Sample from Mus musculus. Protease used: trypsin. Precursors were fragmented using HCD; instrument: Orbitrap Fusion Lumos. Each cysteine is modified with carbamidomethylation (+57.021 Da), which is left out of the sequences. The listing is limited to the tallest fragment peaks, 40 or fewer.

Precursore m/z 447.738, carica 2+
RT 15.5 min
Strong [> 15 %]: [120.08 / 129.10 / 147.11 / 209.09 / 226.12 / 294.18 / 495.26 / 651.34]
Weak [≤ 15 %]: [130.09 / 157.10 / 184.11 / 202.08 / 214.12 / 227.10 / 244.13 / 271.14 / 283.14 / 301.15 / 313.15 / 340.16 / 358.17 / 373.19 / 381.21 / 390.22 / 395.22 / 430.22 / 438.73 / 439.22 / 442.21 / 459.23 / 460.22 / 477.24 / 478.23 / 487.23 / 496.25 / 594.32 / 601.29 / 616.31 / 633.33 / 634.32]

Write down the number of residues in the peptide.
Residue count: 8.

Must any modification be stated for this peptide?
The answer is no.

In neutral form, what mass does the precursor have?
Mass (neutral) 893.461 Da, computed as (m/z − 1.00728) × 2.

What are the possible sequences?
DKGVNSFK
Match probability: 0.99

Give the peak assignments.
y1+ 147.11
y2+ 294.18
y3+ 381.21
y4+ 495.26
y5+ 594.32
y6+ 651.34
y7++ 390.22
b2+ 244.13
b3+ 301.15
b6+ 601.29
y1-H2O+ 129.10
y1-NH3+ 130.09
y4-H2O+ 477.24
y4-NH3+ 478.23
y6-H2O+ 633.33
y6-NH3+ 634.32
b2-H2O+ 226.12
b2-NH3+ 227.10
b3-H2O+ 283.14
b5-H2O+ 496.25
prec-H2O++ 438.73
prec-NH3++ 439.22
GV internal 157.10
NS internal 202.08
VN internal 214.12
GVN internal 271.14
GVNS internal 358.17
F immonium 120.08

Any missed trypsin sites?
The chain stayed uncut after K2, which makes 1.

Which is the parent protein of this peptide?
Dihydropyrimidinase (Dpys, Q9EQF5), residues 152 to 159.